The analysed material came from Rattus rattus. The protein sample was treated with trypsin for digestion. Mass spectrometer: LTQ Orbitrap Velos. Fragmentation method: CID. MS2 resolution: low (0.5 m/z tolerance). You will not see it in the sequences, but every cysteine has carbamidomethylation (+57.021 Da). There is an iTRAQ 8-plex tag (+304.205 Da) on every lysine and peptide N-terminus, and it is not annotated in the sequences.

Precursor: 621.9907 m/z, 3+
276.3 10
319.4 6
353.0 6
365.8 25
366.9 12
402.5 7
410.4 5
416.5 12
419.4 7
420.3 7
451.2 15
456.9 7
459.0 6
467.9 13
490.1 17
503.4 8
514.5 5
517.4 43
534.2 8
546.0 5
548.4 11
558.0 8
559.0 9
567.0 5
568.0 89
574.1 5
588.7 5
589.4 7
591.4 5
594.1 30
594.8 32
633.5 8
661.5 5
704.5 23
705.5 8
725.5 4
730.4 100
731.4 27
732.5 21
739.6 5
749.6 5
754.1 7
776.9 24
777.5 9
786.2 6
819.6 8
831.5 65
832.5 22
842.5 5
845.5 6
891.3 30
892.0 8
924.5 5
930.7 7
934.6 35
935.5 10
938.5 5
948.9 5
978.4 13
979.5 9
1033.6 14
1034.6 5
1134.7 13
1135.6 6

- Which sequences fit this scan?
  NAEISDVTPVEETR
How sure: 0.99

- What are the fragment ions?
  276.3 (y2) | 365.8 (y6²⁺) | 416.5 (y7²⁺) | 419.4 (b1) | 456.9 (y8-H2O²⁺) | 467.9 (b6²⁺) | 517.4 (b7²⁺) | 534.2 (y4) | 558.0 (y10-H2O²⁺) | 559.0 (b8-H2O²⁺) | 567.0 (y10²⁺) | 568.0 (b8²⁺) | 591.4 (a3) | 633.5 (y5) | 704.5 (a4) | 730.4 (y6) | 731.4 (y6 M+1) | 819.6 (b5) | 831.5 (y7) | 832.5 (y7 M+1) | 845.5 (b13²⁺) | 930.7 (y8) | 934.6 (b6) | 935.5 (b6 M+1) | 1033.6 (b7) | 1034.6 (b7 M+1) | 1134.7 (b8) | 1135.6 (b8 M+1)

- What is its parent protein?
  Guanine nucleotide-binding protein-like 3 (Gnl3, Q811S9, Rattus norvegicus), residues 489 to 502.

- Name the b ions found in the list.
  b1, b5, b6, b7, b8 and b13.

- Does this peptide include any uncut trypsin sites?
  The peptide contains none.

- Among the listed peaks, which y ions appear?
  y2, y4, y5, y6, y7, y8 and y10.